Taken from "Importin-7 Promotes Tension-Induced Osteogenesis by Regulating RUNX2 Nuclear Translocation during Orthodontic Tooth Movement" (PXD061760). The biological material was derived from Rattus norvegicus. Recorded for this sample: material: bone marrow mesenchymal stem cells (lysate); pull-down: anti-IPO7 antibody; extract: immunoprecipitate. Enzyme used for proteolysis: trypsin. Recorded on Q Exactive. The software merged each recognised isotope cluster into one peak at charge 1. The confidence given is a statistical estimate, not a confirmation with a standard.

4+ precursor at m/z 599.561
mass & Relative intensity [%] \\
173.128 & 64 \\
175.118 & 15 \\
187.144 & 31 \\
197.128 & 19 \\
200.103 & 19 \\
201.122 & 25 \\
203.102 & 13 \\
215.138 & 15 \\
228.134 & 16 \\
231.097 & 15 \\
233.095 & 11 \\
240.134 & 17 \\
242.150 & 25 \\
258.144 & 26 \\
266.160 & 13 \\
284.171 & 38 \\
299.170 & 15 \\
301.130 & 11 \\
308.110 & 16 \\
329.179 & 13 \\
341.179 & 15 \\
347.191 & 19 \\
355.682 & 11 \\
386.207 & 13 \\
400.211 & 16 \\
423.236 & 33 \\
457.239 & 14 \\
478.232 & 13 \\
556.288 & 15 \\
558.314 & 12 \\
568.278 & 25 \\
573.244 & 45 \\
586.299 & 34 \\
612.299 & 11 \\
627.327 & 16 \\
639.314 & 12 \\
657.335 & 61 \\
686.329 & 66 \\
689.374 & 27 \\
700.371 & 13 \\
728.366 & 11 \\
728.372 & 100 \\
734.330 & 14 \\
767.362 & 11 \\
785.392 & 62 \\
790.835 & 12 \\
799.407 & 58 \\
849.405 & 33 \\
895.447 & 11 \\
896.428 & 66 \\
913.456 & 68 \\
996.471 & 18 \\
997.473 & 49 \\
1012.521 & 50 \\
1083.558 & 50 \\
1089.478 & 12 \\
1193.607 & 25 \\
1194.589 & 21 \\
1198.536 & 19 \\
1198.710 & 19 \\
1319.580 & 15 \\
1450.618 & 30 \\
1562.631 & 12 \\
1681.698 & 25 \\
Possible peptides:
1) TALHYAAAQGSLQAVQVLC[Carbamidomethyl]EHK (0.99)
Chemical formula: C104H167N31O32S
Theoretical neutral mass: 2394.2114 Da
Explained intensity: 63%
Bonds covered: 12 of 21
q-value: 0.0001
Species: Rattus norvegicus
Ions assigned:
728.372  b7
913.456  y7
686.329  y5
896.428  y7-NH3
173.128  internal SL-CO
785.392  y6
657.335  b6
799.407  b8
1083.558  y9
1012.521  y8
573.244  y4
284.171  y2
586.299  b5
423.236  b4
258.144  internal GSL
1193.607  y10-H2O
242.150  internal LQ
201.122  internal SL
1194.589  y10-NH3
200.103  internal AQ
240.134  internal GSL-H2O
228.134  internal VQ
400.211  b8²⁺
299.170  internal QAV
329.179  internal SLQ
266.160  y2-H2O
301.130  internal HY
355.682  b7-H2O²⁺
895.447  y7-H2O